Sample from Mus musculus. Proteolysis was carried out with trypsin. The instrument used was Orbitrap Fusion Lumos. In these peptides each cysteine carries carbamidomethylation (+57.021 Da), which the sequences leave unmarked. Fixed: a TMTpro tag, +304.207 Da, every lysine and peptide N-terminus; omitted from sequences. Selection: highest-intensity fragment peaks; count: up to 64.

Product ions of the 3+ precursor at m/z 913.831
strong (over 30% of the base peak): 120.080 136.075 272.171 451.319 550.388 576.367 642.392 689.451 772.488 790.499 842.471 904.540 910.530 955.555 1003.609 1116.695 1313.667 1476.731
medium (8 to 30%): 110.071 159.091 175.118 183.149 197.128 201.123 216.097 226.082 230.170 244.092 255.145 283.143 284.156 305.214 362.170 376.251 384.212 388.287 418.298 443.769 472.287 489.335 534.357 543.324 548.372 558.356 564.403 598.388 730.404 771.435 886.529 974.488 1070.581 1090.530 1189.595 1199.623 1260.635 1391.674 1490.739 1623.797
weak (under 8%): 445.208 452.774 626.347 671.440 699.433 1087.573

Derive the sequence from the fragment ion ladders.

The precursor ion at m/z 913.831 carries charge 3+, so its neutral mass is 2738.471 Da.

y ions, from the C-terminus, starting at water plus a proton (19.018):
y1 175.118: +156.100 = R
y2 272.171: +97.053 = P
y4 472.287: +200.116 = a gap consistent with L/I + S, or T + V
y5 543.324: +71.037 = A
y6 642.392: +99.068 = V
y7 771.435: +129.043 = E
y8 842.471: +71.036 = A
y9 955.555: +113.084 = L/I
y10 1070.581: +115.026 = D
y11 1199.623: +129.042 = E
y12 1313.667: +114.044 = N
y13 1476.731: +163.064 = Y
y14 1623.797: +147.066 = F
MH+ exceeds the last y ion by 1115.68, corresponding to a stretch of undetermined residues

Reading from the N-terminal end, the b series starts at a proton (1.007):
b1 376.251: +375.244 = A with the terminal +304.21
b2 489.335: +113.084 = L/I
b3 576.367: +87.032 = S
b4 689.451: +113.084 = L/I
b5 790.499: +101.048 = T
b6 904.540: +114.041 = N
b7 1003.609: +99.069 = V
b8 1116.695: +113.086 = L/I

Putting the steps together: ALSLTNVLFYNEDLAEVA(200.116 Da)PR. This is not a full sequence. L is written for L/I.

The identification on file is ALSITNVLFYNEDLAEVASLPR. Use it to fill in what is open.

SL accounts for the 200.116 gap (calc. 200.116).
The peptide's calculated mass is 2738.482 Da.

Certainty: 99%
Peak identities:
| m/z | ion |
|---|---|
| 120.080 | immonium F |
| 136.075 | immonium Y |
| 175.118 | y1 |
| 201.123 | int LS |
| 216.097 | int TN |
| 226.082 | int NE-H2O |
| 244.092 | int NE |
| 255.145 | y2-NH3 |
| 272.171 | y2 |
| 305.214 | tag ion |
| 376.251 | b1 |
| 472.287 | y4 |
| 489.335 | b2 |
| 543.324 | y5 |
| 548.372 | a3 |
| 558.356 | b3-H2O |
| 576.367 | b3 |
| 642.392 | y6 |
| 671.440 | b4-H2O |
| 689.451 | b4 |
| 771.435 | y7 |
| 772.488 | b5-H2O |
| 790.499 | b5 |
| 842.471 | y8 |
| 886.529 | b6-H2O |
| 904.540 | b6 |
| 955.555 | y9 |
| 1003.609 | b7 |
| 1070.581 | y10 |
| 1116.695 | b8 |
| 1199.623 | y11 |
| 1313.667 | y12 |
| 1476.731 | y13 |
| 1623.797 | y14 |